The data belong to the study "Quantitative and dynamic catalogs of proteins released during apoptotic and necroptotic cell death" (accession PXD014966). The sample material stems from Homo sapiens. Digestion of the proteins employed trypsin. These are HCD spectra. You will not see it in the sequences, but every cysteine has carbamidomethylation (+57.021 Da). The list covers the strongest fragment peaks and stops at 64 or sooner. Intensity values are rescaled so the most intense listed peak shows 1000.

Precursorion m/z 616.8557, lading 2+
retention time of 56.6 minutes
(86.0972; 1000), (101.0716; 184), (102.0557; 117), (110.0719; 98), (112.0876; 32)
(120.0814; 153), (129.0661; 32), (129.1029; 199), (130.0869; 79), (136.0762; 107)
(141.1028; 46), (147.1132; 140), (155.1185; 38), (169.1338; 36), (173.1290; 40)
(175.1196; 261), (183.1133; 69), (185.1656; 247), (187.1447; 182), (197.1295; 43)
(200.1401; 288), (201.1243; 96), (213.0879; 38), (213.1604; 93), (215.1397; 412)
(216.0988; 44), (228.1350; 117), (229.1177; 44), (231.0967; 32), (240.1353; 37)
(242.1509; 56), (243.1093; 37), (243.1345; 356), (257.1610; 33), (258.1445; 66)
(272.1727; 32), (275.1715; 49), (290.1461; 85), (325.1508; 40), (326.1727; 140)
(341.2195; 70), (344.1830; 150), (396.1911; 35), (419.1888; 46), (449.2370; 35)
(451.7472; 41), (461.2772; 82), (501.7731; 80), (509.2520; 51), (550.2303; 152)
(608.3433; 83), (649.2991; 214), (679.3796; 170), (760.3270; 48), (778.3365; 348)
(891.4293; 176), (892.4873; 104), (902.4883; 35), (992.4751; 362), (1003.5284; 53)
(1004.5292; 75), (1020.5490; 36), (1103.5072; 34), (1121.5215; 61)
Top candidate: VLQNVAFSVQK - 99%
PTMs: none; Formula: C56H93N15O16; Monoisotopic mass: 1231.6925 Da; Error: +3.5 ppm; Backbone bonds with an ion: 7 of 10; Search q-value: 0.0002; Source protein: Bcl-2-related protein A1 (BCL2A1, Q16548); Location: 36-46; Observed mass: 1231.697 Da
Peak assignments:
(86.0972; 1000) (imm L/I), (101.0716; 184) (imm Q), (102.0557; 117) (?), (110.0719; 98) (?), (112.0876; 32) (?)
(120.0814; 153) (imm F), (129.0661; 32) (?), (129.1029; 199) (y_1-H2O), (130.0869; 79) (y_1-NH3), (136.0762; 107) (?)
(141.1028; 46) (?), (147.1132; 140) (y_1), (155.1185; 38) (?), (169.1338; 36) (?), (173.1290; 40) (?)
(175.1196; 261) (?), (183.1133; 69) (?), (185.1656; 247) (a_2), (187.1447; 182) (?), (197.1295; 43) (?)
(200.1401; 288) (?), (201.1243; 96) (?), (213.0879; 38) (?), (213.1604; 93) (b_2), (215.1397; 412) (?)
(216.0988; 44) (?), (228.1350; 117) (?), (229.1177; 44) (?), (231.0967; 32) (?), (240.1353; 37) (?)
(242.1509; 56) (?), (243.1093; 37) (?), (243.1345; 356) (?), (257.1610; 33) (y_2-H2O), (258.1445; 66) (y_2-NH3)
(272.1727; 32) (?), (275.1715; 49) (y_2), (290.1461; 85) (?), (325.1508; 40) (?), (326.1727; 140) (?)
(341.2195; 70) (b_3), (344.1830; 150) (?), (396.1911; 35) (?), (419.1888; 46) (?), (449.2370; 35) (?)
(451.7472; 41) (?), (461.2772; 82) (y_4), (501.7731; 80) (y_9-H2O++), (509.2520; 51) (?), (550.2303; 152) (?)
(608.3433; 83) (y_5), (649.2991; 214) (?), (679.3796; 170) (y_6), (760.3270; 48) (?), (778.3365; 348) (?)
(891.4293; 176) (?), (892.4873; 104) (y_8), (902.4883; 35) (?), (992.4751; 362) (?), (1003.5284; 53) (y_9-NH3)
(1004.5292; 75) (?), (1020.5490; 36) (y_9), (1103.5072; 34) (?), (1121.5215; 61) (?)